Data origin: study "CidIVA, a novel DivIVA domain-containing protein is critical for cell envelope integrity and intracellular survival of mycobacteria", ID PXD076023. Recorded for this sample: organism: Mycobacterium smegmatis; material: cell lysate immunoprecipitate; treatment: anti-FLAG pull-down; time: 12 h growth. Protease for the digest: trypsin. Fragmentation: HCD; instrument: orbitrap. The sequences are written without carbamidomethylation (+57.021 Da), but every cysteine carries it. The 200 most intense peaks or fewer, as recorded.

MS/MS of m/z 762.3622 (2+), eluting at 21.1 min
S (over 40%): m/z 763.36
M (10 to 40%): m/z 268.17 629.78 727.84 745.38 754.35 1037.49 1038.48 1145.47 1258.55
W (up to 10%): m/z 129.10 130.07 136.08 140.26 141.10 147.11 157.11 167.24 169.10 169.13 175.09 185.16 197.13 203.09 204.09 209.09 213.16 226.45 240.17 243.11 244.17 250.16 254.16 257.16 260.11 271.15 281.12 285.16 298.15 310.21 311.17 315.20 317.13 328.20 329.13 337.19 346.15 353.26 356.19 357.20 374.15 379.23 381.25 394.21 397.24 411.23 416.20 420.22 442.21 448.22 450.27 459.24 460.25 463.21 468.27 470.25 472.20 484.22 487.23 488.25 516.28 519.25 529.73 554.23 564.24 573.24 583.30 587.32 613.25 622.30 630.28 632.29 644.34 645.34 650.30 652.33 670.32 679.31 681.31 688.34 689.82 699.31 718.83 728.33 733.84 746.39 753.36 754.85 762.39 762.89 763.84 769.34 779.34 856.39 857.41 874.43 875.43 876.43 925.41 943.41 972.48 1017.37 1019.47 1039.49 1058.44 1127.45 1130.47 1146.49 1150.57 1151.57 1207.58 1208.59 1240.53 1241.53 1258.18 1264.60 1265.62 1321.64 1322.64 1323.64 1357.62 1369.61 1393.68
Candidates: {"MAGGGLYETGAGGSAPK": "99%"}
Modifications: none | Chemical formula: C64H102N18O23S | Calculated mass: 1522.7086 Da | Precursor error: +0.8 ppm | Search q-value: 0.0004 | Measured neutral mass: 1522.710 Da | Termini: one end was not made by the enzyme | Order not fixed by the main ion series: M1-A2, G12-S14
Interpreted peaks:
- y11, 1037.49
- y11 13C, 1038.48
- y9, 745.38
- y10, 874.43
- y8, 644.34
- y2, 244.17
- a2, 175.09
- y10 13C, 875.43
- y15, 1321.64
- a6, 459.24
- y9 13C, 746.39
- b2, 203.09
- y6, 516.28
- y15 13C, 1322.64
- y1-H2O, 129.10
- y12, 1150.57
- y14, 1264.60
- b5, 374.15
- y13, 1207.58
- y8 13C, 645.34
- y11 13C2, 1039.49
- y12 13C, 1151.57
- imm. Y, 136.08
- b3, 260.11
- y3, 315.20
- b6, 487.23
- y11-H2O, 1019.47
- y1, 147.11
- a7, 622.30
- int(AGGG), 243.11
- y11^2, 519.25
- y13 13C, 1208.59
- y15 13C2, 1323.64
- int(GGGL), 285.16
- y10-NH3, 857.41
- y10 13C2, 876.43
- b2 13C, 204.09
- b8, 779.34
- b4, 317.13
- y7, 587.32
- parent-H2O^2, 753.36
- b7, 650.30
- a5, 346.15
- b7-H2O, 632.29